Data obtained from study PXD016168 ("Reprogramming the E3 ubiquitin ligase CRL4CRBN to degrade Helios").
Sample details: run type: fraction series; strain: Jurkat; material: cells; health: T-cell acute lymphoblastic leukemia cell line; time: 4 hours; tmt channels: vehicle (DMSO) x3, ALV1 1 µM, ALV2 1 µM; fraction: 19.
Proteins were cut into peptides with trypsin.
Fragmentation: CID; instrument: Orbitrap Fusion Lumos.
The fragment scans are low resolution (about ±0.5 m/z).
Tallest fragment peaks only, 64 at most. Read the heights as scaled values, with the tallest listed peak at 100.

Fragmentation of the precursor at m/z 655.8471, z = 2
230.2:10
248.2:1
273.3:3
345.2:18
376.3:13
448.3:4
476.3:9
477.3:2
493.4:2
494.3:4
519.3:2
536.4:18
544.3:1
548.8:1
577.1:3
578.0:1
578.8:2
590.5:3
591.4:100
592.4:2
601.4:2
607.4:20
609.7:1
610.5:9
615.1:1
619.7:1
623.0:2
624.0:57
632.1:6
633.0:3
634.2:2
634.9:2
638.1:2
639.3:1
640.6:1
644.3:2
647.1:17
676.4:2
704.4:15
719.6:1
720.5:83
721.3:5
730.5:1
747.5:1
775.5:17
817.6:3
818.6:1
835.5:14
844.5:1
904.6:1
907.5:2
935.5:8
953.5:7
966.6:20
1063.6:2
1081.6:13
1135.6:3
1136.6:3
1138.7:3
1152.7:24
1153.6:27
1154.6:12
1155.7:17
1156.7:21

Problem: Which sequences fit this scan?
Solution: (+229.16)-DMDLAC(+57.02)K(+229.16)
Match probability: 99%

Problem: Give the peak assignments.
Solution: y(1) = 376.3, y(2) = 536.4, y(3) = 607.4, y(4) = 720.5, y(5) = 835.5, y(6) = 966.6, b(1) = 345.2, b(2) = 476.3, b(3) = 591.4, b(4) = 704.4, b(5) = 775.5, b(6) = 935.5, y(2)-NH3 = 519.3, y(3)-NH3 = 590.5, y(5)-H2O = 817.6, a(2) = 448.3, a(6) = 907.5, prec-H2O++ = 647.1, b(2) isotope = 477.3, b(3) isotope = 592.4, y(4) isotope = 721.3

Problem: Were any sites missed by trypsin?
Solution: No missed cleavages.

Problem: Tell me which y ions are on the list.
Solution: y1, y2, y3, y4, y5 and y6.

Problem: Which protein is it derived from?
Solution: Cytochrome c oxidase assembly factor 7 (COA7, Q96BR5), residues 167 to 173.